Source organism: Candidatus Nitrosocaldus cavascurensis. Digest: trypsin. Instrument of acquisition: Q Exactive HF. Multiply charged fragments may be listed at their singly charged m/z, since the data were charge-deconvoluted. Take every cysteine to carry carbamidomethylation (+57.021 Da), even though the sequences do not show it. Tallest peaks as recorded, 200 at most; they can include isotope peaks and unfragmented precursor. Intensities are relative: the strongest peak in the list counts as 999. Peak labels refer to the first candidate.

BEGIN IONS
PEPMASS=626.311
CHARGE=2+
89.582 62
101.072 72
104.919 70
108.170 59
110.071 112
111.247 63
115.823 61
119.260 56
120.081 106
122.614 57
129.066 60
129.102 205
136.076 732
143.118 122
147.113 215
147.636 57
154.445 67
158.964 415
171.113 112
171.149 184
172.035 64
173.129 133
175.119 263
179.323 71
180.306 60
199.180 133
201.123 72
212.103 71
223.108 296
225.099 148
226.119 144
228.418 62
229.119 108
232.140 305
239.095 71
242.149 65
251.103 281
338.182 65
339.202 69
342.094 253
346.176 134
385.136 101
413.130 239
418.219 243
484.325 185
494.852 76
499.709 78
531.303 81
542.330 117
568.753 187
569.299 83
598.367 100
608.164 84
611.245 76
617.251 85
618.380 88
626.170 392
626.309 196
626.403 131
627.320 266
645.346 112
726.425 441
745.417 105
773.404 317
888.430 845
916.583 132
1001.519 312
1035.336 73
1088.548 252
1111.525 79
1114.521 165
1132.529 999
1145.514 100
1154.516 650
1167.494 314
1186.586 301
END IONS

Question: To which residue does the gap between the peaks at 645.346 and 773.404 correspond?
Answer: The match is glutamine (Q): gap 128.058, residue mass 128.059.

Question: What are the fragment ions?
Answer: imm. Q = 101.072 | imm. Y = 136.076 | y1 = 175.119 | a2 = 223.108 | y2 = 232.140 | b2 = 251.103 | b3-H2O = 346.176 | y3 = 418.219 | y4 = 531.303 | precursor++ = 626.309 | y5 = 645.346 | y6 = 773.404 | y7 = 888.430 | y8 = 1001.519 | y9 = 1088.548

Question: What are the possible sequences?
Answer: YSIDQNLWGR
How sure: confident
Runners-up: none close